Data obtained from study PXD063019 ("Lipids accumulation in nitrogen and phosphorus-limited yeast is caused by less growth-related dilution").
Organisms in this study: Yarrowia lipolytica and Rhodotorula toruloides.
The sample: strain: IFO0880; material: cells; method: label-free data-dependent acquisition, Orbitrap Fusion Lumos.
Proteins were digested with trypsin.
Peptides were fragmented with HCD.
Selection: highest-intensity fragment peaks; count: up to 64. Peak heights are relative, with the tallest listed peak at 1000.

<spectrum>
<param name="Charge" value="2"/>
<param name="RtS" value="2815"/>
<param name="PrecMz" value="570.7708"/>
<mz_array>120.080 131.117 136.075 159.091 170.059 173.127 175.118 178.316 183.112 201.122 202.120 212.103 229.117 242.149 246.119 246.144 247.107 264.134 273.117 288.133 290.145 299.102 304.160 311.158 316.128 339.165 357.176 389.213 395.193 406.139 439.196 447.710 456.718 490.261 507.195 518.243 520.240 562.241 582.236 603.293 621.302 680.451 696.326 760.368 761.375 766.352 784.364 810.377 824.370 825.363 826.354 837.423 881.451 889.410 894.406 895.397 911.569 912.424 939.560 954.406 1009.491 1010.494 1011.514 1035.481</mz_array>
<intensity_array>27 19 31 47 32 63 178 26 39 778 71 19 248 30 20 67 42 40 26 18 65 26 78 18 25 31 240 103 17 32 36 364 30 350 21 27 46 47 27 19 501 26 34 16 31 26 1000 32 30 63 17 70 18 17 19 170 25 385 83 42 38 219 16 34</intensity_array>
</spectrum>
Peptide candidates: {"DLQYMTVDR": 0.99}
Modified residues: none; Chemical formula: C48H77N13O17S; Theoretical neutral mass: 1139.5281 Da; Mass error: -0.9 ppm; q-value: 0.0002; Neutral mass: 1139.527 Da; Order not fixed by the main ion series: D1-L2
Identified fragments: 136.075: imm(Y); 175.118: y1; 201.122: a2; 229.117: b2; 242.149: internal-LQ; 273.117: y2-NH3; 290.145: y2; 311.158: y5++; 339.165: b3-H2O; 357.176: b3; 389.213: y3; 447.710: y7-H2O++; 456.718: y7++; 490.261: y4; 520.240: b4; 603.293: y5-H2O; 621.302: y5; 766.352: y6-H2O; 784.364: y6; 894.406: y7-H2O; 895.397: y7-NH3; 912.424: y7